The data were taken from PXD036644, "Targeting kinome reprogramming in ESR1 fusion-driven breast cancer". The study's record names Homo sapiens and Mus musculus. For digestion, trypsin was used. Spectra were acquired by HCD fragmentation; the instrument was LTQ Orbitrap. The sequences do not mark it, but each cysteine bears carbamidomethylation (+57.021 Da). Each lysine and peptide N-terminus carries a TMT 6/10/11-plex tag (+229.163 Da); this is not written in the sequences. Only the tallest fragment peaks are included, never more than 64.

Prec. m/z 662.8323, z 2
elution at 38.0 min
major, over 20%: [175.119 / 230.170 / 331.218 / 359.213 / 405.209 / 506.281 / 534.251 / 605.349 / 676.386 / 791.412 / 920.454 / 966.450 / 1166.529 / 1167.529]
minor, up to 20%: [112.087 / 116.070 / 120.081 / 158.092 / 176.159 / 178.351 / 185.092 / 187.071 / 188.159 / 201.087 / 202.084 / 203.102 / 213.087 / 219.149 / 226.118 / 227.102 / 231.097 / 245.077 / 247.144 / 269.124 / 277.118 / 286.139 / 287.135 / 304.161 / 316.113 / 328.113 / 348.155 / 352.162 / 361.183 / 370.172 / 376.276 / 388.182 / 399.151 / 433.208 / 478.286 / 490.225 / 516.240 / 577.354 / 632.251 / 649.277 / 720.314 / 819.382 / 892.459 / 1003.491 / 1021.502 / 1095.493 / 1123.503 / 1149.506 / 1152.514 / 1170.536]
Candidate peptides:
1) EFVADETER	0.99
PTMs: only the fixed ones; Molecular formula: C54[13C]4H90N13[15N]O21; Calculated monoisotopic mass: 1323.6510 Da; Error: -0.7 ppm; Backbone bonds with an ion: 8 of 8; Measured neutral mass: 1323.650 Da
Ions assigned: {"y1": 175.119, "y2": 304.161, "y3": 405.209, "y4": 534.251, "y5": 649.277, "y6": 720.314, "y7": 819.382, "y8": 966.450, "b1": 359.213, "b2": 506.281, "b3": 605.349, "b4": 676.386, "b5": 791.412, "b6": 920.454, "b7": 1021.502, "y1-17": 158.092, "y2-17": 287.135, "y3-17": 388.182, "y4-18": 516.240, "y5-17": 632.251, "b7-18": 1003.491, "a1": 331.218, "a2": 478.286, "a3": 577.354, "a6": 892.459, "int(AD)": 187.071, "int(ET-28)": 203.102, "int(ET-18)": 213.087, "int(FV-28)": 219.149, "int(ET)": 231.097, "int(DE)": 245.077, "int(FV)": 247.144, "int(VAD)": 286.139, "int(ADE)": 316.113, "int(FVAD)": 433.208, "imm. R-17": 112.087, "imm. F": 120.081, "intact tag": 230.170}